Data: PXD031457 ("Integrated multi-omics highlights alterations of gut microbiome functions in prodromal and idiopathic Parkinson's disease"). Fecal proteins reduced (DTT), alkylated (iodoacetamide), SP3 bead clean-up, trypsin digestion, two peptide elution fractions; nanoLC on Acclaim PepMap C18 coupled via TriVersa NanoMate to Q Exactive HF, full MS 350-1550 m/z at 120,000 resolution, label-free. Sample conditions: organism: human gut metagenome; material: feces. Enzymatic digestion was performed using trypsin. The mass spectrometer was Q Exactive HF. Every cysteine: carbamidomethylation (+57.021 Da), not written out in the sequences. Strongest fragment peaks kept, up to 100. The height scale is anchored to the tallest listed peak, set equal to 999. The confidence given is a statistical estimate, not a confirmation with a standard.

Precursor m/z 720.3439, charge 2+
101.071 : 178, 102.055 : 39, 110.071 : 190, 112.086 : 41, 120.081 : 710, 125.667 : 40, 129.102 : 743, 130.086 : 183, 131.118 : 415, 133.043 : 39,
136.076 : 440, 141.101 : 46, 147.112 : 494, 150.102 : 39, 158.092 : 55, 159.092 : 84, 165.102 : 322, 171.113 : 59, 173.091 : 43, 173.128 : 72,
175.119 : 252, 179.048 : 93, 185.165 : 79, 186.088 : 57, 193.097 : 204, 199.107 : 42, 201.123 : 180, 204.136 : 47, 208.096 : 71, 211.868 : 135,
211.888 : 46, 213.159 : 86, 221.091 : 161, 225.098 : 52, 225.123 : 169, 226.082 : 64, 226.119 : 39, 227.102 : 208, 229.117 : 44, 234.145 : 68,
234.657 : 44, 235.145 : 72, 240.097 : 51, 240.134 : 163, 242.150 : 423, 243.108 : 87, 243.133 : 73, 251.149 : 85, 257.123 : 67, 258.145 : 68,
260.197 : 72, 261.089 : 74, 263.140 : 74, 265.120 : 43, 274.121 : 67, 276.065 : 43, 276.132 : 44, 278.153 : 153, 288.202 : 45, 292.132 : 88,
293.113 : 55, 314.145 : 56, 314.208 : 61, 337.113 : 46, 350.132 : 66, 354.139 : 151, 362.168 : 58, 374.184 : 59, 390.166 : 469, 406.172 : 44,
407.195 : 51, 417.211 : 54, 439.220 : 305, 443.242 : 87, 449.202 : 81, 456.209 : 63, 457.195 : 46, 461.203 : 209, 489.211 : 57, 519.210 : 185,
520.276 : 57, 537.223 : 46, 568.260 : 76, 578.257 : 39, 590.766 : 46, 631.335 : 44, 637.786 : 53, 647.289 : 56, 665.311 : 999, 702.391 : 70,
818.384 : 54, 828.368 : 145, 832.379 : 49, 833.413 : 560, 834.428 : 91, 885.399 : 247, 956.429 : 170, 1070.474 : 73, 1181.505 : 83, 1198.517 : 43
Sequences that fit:
  LQQNAGYPEYEK, probability 99%
Formula: C64H94N16O22; Precursor mass error: +0.3 ppm; Matched intensity: 43%; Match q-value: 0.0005; Precursor neutral mass: 1438.673 Da
Marked peaks: 147.112 = y1 +K | 439.220 = y3 +YE | 568.260 = y4 +E | 665.311 = y5 +P | 828.368 = y6 +Y | 885.399 = y7 +G | 956.429 = y8 +A | 1070.474 = y9 +N | 1198.517 = y10 +Q | 242.150 = b2 +LQ | 129.102 = y1-H2O | 130.086 = y1-NH3 | 258.145 = y2-H2O | 406.172 = y6-NH3++ | 1181.505 = y10-NH3 | 590.766 = y10-H2O++ | 225.123 = b2-NH3 | 243.108 = internal NAG | 314.145 = internal QNA | 390.166 = internal YPE | 519.210 = internal PEYE | 101.071 = immonium Q | 102.055 = immonium E | 136.076 = immonium Y